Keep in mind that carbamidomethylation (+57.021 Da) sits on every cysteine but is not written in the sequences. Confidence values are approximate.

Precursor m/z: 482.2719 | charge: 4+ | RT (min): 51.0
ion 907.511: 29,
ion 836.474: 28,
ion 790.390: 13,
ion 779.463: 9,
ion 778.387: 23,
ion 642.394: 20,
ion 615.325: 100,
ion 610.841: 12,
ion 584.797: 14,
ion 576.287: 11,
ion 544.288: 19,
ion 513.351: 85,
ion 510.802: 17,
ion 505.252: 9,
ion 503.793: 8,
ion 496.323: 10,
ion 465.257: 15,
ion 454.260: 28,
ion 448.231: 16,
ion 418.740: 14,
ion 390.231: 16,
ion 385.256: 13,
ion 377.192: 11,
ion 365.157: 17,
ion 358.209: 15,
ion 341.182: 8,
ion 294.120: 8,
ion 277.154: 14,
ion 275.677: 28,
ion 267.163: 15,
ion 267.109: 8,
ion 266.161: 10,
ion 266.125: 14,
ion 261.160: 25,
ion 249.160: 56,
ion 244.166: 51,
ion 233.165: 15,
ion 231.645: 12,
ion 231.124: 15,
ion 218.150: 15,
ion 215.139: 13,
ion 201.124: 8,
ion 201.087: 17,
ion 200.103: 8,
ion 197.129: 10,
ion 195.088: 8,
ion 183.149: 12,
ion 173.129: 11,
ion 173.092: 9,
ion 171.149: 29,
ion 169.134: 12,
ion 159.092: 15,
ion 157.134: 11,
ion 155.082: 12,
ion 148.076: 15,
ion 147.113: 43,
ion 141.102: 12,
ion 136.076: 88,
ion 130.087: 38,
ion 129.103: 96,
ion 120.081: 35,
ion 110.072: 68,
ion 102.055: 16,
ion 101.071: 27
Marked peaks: 147.113 y1, 513.351 y4, 642.394 y5, 390.231 y6 2+, 836.474 y7, 418.740 y7 2+, 907.511 y8, 454.260 y8 2+, 510.802 y9 2+, 610.841 y11 2+, 266.161 b2, 465.257 b4, 129.103 y1-H2O, 130.087 y1-NH3, 496.323 y4-NH3, 377.192 b3-NH3, 448.231 b4-NH3, 266.125 int. AGH, 101.071 immonium Q, 102.055 immonium E, 110.072 immonium H
Best match: KHQALQAEIAGHEPRIK [0.99]
Modified residues: none
Precursor mass error: -0.5 ppm
Explained intensity: 42%
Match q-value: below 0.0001
Observed mass: 1925.058 Da
Order not shown by the fragments: K1-H2, Q3-A4, L5-Q6, A7-E8, P14-I16

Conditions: Derived from Mus musculus. Sample conditions: fraction: SAX fraction pH 11. The digesting enzyme was trypsin. These are HCD spectra.